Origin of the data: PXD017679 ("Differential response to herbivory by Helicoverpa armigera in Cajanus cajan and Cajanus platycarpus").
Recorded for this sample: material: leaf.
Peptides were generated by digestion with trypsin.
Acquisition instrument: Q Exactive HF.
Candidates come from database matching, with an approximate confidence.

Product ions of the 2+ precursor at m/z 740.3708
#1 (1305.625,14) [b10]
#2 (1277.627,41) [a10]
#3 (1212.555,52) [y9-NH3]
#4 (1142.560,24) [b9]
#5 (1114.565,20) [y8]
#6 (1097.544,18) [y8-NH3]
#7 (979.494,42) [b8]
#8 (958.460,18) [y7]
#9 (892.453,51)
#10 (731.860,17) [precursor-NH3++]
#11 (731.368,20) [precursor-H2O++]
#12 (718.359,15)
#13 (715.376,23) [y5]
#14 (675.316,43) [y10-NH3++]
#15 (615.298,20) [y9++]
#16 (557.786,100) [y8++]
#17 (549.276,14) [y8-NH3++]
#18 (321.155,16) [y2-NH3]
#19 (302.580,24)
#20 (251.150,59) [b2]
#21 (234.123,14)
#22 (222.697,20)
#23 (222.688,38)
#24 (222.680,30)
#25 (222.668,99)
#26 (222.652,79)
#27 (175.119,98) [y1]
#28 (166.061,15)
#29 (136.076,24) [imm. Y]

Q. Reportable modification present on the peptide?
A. No, there is none to report.

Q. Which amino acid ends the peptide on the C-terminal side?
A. Residue: arginine (R).

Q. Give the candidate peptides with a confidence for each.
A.
#1 LHDRNETLYYR | 0.99

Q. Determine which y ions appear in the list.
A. y1, y5, y7, y8 and y9.

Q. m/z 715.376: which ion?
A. The signal at m/z 715.376 corresponds to y5, namely the last 5 residues (TLYYR), charge 1+.

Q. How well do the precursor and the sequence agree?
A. The expected m/z is 740.3706, making the error +0.3 ppm.